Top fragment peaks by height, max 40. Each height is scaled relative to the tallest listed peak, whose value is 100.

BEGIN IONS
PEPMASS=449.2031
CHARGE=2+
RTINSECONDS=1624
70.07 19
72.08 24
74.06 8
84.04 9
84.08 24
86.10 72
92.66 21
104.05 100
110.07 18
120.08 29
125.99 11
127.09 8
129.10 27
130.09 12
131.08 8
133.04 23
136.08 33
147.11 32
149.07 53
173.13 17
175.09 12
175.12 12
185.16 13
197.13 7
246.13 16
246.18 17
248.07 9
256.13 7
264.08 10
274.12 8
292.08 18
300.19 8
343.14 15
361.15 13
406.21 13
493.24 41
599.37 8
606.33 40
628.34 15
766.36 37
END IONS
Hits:
- MC(+57.02)LSC(+57.02)VK: confident
Modified residues: carbamidomethylation on C2 and carbamidomethylation on C5; Calculated mass: 896.3918 Da; Error: -0.2 ppm; Explained intensity: 64%; Bonds covered: 6 of 6; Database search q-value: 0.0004; From protein: Interleukin-1 receptor antagonist protein (IL1RN, P18510); Species: Homo sapiens; Neutral mass: 896.392 Da
Interpreted peaks: immonium V = 72.08, immonium K-NH3 = 84.08, immonium L/I = 86.10, immonium M = 104.05, y1-H2O = 129.10, y1-NH3 = 130.09, immonium C(cam) = 133.04, y1 = 147.11, internal C(+57.02)L-CO = 246.13, y2 = 246.18, internal SC(+57.02) = 248.07, a2 = 264.08, internal C(+57.02)L = 274.12, b2 = 292.08, internal C(+57.02)LS-H2O = 343.14, internal C(+57.02)LS = 361.15, y3 = 406.21, y4 = 493.24, y5 = 606.33, y6 = 766.36

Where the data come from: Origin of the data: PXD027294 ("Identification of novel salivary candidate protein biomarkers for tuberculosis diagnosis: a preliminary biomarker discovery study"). The sample under study is from Homo sapiens. Saliva from people presenting with symptoms suggestive of tuberculosis was profiled by label-free shotgun proteomics to find candidate diagnostic protein biomarkers. Eleven confirmed TB cases were age-matched with eleven patients with other respiratory diseases, and pooled TB and non-TB samples were also run. Recorded for this sample: material: saliva. Proteolytic enzyme: trypsin. Measured on Q Exactive (HCD).